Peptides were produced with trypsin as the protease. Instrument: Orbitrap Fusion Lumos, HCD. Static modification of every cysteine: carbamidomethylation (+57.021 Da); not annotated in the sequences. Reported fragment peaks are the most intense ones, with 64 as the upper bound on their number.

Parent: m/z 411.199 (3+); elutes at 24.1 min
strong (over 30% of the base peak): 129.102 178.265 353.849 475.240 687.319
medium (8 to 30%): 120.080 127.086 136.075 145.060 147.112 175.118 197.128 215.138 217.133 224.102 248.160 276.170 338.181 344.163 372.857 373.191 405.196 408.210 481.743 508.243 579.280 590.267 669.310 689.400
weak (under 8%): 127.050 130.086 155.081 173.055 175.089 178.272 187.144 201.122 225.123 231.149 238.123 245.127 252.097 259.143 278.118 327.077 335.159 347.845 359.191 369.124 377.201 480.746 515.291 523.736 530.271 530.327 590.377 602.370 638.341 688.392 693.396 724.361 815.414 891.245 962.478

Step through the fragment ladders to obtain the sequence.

For precursor m/z 411.199 and charge 3+: neutral mass 1230.575 Da.

y ladder, starting at 19.018 for water plus a proton, read from the C-terminus:
y1 175.118: +156.100 = R
y2 338.181: +163.063 = Y
y3 475.240: +137.059 = H
y4 590.267: +115.027 = D
y5 687.319: +97.052 = P
y6 815.414: +128.095 = K
y7 962.478: +147.064 = F
Interval from the last y ion to the full peptide (MH+): 269.10 = a stretch that the mass alone does not identify

That gives <gap 269.10>FKPDHYR; these steps do not settle the rest.

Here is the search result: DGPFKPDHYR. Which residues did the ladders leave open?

DGP weighs 269.101, for the gap of 269.10.
Its calculated mass is 1230.578 Da, and the precursor gives 1230.575.

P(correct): 0.99
Peak identities:
- y5+, 687.319
- y3+, 475.240
- y8+++, 353.849
- y5++, 344.163
- y2+, 338.181
- y1+, 175.118
- int(FK), 276.170
- a2+, 145.060
- int(PF-CO), 217.133
- F immonium, 120.080
- y7++, 481.743
- y6++, 408.210
- y9+++ 13C, 373.191
- y9+++, 372.857
- int(GP-CO), 127.086
- Y immonium, 136.075
- y5-H2O+, 669.310
- y4+, 590.267
- parent-H2O+++, 405.196
- int(PF), 245.127
- y3++, 238.123
- y7+, 962.478
- y6+, 815.414
- b2+, 173.055
- y8++, 530.271
- int(GP), 155.081
- y5-H2O++, 335.159
- b3-H2O+, 252.097